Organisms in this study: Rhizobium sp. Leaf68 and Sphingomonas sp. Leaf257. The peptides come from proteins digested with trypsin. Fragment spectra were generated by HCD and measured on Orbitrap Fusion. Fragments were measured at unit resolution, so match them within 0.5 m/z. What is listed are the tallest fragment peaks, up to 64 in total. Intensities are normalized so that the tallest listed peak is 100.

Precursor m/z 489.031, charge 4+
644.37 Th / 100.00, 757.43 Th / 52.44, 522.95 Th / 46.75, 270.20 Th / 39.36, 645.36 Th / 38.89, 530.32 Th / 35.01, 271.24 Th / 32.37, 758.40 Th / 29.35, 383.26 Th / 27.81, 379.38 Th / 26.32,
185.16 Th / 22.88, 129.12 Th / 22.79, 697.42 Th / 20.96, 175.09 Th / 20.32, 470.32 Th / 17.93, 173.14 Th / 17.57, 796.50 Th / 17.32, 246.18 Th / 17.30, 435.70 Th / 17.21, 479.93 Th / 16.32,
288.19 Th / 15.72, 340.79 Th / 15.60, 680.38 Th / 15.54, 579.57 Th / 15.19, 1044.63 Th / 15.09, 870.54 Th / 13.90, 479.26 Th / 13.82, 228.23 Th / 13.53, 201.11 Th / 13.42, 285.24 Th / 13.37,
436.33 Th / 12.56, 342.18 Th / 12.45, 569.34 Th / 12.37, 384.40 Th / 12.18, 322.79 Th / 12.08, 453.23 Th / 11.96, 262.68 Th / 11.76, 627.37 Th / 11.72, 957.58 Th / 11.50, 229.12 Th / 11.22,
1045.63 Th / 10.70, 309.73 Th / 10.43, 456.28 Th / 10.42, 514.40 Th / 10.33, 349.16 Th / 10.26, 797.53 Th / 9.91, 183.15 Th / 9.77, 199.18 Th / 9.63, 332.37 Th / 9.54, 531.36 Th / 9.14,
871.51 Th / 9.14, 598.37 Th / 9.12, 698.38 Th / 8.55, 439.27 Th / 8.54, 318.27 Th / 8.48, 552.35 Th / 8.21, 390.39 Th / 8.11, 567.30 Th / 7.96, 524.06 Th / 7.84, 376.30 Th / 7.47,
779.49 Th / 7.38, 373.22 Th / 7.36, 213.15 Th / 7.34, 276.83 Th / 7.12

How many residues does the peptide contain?
Number of residues: 17.

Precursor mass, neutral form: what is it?
Mass (neutral) 1952.095 Da, computed as (m/z − 1.00728) × 4.

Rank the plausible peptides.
{"VKNNLQVISSLINFHAR": "99%"}

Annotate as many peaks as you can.
| m/z | ion |
|---|---|
| 175.09 | y1 +R |
| 246.18 | y2 +A |
| 383.26 | y3 +H |
| 530.32 | y4 +F |
| 644.37 | y5 +N |
| 322.79 | y5²⁺ |
| 757.43 | y6 +I |
| 379.38 | y6²⁺ |
| 870.54 | y7 +L |
| 957.58 | y8 +S |
| 479.26 | y8²⁺ |
| 1044.63 | y9 +S |
| 522.95 | y9²⁺ |
| 579.57 | y10²⁺ +I |
| 228.23 | b2 +VK |
| 342.18 | b3 +N |
| 456.28 | b4 +N |
| 569.34 | b5 +L |
| 285.24 | b5²⁺ |
| 697.42 | b6 +Q |
| 796.50 | b7 +V |
| 627.37 | y5-NH3 |
| 439.27 | b4-NH3 |
| 552.35 | b5-NH3 |
| 680.38 | b6-NH3 |
| 779.49 | b7-NH3 |
| 349.16 | y9³⁺ or b6²⁺ |
| 531.36 | y4 13C |
| 645.36 | y5 13C |
| 698.38 | b6 13C |
| 758.40 | y6 13C |
| 797.53 | b7 13C |
| 871.51 | y7 13C |
| 1045.63 | y9 13C |

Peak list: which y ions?
y1, y2, y3, y4, y5, y6, y7, y8, y9 and y10.

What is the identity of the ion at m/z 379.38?
The peak at m/z 379.38 comes from y6²⁺, that is, the last 6 residues (INFHAR), charge 2+.

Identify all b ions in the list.
b2, b3, b4, b5, b6 and b7.

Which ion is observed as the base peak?
Assignment for m/z 644.37: y5, i.e. the last 5 residues (NFHAR), charge 1+.